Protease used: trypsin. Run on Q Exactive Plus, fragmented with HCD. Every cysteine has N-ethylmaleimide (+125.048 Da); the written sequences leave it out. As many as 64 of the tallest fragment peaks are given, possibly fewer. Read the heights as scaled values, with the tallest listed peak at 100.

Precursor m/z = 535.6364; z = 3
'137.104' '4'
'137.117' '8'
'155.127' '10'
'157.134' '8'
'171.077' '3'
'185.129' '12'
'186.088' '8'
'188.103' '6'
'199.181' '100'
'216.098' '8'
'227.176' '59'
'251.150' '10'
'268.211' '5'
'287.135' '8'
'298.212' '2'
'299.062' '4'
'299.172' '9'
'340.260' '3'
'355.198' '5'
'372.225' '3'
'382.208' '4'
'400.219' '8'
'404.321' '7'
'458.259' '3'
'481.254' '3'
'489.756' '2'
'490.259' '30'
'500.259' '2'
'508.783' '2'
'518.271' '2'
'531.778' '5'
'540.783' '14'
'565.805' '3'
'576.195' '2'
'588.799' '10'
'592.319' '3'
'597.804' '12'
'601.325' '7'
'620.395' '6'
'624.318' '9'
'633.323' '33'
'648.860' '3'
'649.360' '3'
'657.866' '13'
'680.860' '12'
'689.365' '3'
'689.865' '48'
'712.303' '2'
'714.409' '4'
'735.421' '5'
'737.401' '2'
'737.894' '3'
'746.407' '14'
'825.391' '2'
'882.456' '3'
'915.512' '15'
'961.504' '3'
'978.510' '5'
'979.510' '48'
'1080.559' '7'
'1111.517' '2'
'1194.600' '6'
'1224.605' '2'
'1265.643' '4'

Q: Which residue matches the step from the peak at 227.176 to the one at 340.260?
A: The peaks are 113.084 apart, matching leucine or isoleucine (L/I) with residue mass 113.084.

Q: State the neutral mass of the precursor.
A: Subtract 1.00728 from the m/z and multiply the result by 3: 1603.887 Da.

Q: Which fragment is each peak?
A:
ion	m/z
y1 +K(+8)	155.127
y2 +I	268.211
y3 +K(+8)	404.321
y5 +TD	620.395
y6 +D	735.421
y7 +M(ox)	882.456
y8 +P	979.510
y8^2+	490.259
y9 +T	1080.559
y9^2+	540.783
y10 +N	1194.600
y10^2+	597.804
y11 +A	1265.643
y11^2+	633.323
y12^2+ +I	689.865
y13^2+ +L	746.407
b2 +IL	227.176
b3 +I	340.260
y1-H2O	137.117
y8-CH4SO	915.512
y8-H2O	961.504
y8-CH4SO^2+	458.259
y8-H2O^2+	481.254
y9-CH4SO^2+	508.783
y9-H2O^2+	531.778
y10-CH4SO^2+	565.805
y10-H2O^2+	588.799
y11-CH4SO^2+	601.325
y11-H2O^2+	624.318
y12-CH4SO^2+	657.866
y12-H2O^2+	680.860
y13-CH4SO^2+	714.409
y13-H2O^2+	737.401
y13-NH3^2+	737.894
a2	199.181
int. IA-CO	157.134
int. IA	185.129
int. AN	186.088
int. NT-CO	188.103
int. NT	216.098
int. ANT	287.135
int. LIA	298.212
int. IAN	299.172
int. IANT	400.219
int. PM(ox)DTD	576.195
int. PM(ox)DTDK(+8)	712.303

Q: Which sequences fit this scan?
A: ILIANTPM(ox)DTDK(+8)IK(+8), probability 0.99